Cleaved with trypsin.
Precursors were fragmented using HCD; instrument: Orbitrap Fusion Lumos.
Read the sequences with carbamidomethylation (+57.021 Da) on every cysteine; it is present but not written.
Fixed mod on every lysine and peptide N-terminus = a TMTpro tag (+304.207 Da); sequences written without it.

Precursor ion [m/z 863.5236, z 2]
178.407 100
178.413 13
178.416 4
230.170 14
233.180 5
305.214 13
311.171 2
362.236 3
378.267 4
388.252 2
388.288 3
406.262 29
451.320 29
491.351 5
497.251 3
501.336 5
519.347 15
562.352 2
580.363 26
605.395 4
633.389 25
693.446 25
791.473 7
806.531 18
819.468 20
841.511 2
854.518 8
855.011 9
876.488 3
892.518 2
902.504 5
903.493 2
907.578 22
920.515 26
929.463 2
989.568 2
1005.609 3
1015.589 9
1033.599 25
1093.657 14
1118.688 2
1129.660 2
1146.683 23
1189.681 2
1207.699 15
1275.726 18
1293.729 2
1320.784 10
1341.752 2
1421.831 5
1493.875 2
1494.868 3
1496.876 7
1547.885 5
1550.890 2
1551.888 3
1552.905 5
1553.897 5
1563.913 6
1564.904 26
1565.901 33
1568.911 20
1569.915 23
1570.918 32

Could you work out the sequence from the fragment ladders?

For precursor m/z 863.5236 and charge 2+: neutral mass 1725.033 Da.

y fragments, read from the C-terminus, starting with one water and one proton (19.018):
y1 451.320: +432.302 = K(+304.21)
y2 580.363: +129.043 = E
y3 693.446: +113.083 = L/I
y4 806.531: +113.085 = L/I
y5 907.578: +101.047 = T
y6 1093.657: +186.079 = W
y7 1207.699: +114.042 = N
y8 1320.784: +113.085 = L/I
The whole peptide (MH+) lies 405.26 above the last y ion, matching T with the terminal +304.21

Starting from a proton (1.007), the b series reads from the N-terminus:
b1 406.262: +405.255 = T with the terminal +304.21
b2 519.347: +113.085 = L/I
b3 633.389: +114.042 = N
b4 819.468: +186.079 = W
b5 920.515: +101.047 = T
b6 1033.599: +113.084 = L/I
b7 1146.683: +113.084 = L/I
b8 1275.726: +129.043 = E
Remainder from the last b ion to MH+ minus water: 432.30 = K(+304.21)

The spectrum matches TINWTLLEK, whose calculated mass is 1725.032 Da. Note that the steps do not separate L from I.

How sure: 99%
Matched peaks: 305.21 (cleaved tag); 378.27 (a1); 406.26 (b1); 451.32 (y1); 491.35 (a2); 501.34 (b2-18); 519.35 (b2); 562.35 (y2-18); 580.36 (y2); 605.40 (a3); 633.39 (b3); 693.45 (y3); 791.47 (a4); 806.53 (y4); 819.47 (b4); 854.52 (precursor-18^2+); 855.01 (precursor-17^2+); 892.52 (a5); 902.50 (b5-18); 903.49 (b5-17); 907.58 (y5); 920.52 (b5); 1005.61 (a6); 1015.59 (b6-18); 1033.60 (b6); 1093.66 (y6); 1118.69 (a7); 1129.66 (b7-17); 1146.68 (b7); 1189.68 (y7-18); 1207.70 (y7); 1275.73 (b8); 1320.78 (y8)